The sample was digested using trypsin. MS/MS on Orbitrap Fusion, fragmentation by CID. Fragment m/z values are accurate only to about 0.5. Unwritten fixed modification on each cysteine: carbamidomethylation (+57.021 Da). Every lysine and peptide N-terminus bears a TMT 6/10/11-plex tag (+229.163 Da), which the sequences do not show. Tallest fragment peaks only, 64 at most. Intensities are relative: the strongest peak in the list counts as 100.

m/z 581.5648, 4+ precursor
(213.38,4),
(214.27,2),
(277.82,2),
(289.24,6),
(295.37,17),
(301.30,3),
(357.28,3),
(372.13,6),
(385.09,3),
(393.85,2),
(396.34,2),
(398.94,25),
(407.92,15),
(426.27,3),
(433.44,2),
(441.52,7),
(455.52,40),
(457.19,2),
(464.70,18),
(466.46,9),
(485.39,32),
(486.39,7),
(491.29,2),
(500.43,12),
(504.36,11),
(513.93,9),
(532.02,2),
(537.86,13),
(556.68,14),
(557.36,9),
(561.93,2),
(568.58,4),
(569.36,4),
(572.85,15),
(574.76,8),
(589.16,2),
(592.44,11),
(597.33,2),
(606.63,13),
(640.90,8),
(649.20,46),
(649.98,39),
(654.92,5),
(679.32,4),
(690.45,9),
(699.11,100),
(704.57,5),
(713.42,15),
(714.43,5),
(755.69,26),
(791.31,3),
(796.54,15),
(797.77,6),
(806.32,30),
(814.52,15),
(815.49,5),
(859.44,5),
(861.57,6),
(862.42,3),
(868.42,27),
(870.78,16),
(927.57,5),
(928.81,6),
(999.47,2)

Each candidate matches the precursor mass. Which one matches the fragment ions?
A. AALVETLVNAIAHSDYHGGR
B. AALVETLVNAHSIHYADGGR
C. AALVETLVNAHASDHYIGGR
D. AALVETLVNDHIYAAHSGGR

A, which is AALVETLVNAIAHSDYHGGR.

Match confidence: confident
Peak annotations: 289.24 is y3, 295.37 is y5(2+), 301.30 is b1, 372.13 is b2, 396.34 is y7(2+), 407.92 is b6(2+), 426.27 is y4, 464.70 is y8(2+) or b7(2+), 466.46 is y13(3+), 485.39 is b3, 486.39 is b3 iso1, 500.43 is y9(2+), 513.93 is b8(2+), 537.86 is y15(3+), 556.68 is y10(2+), 592.44 is y11(2+), 606.63 is b10(2+), 649.20 is y12(2+), 699.11 is y13(2+), 713.42 is b5, 714.43 is b5 iso1, 755.69 is y14(2+), 791.31 is y7, 796.54 is b6-H2O, 806.32 is y15(2+), 814.52 is b6, 815.49 is b6 iso1, 868.42 is b15(2+), 870.78 is y16(2+), 927.57 is b7, 999.47 is y9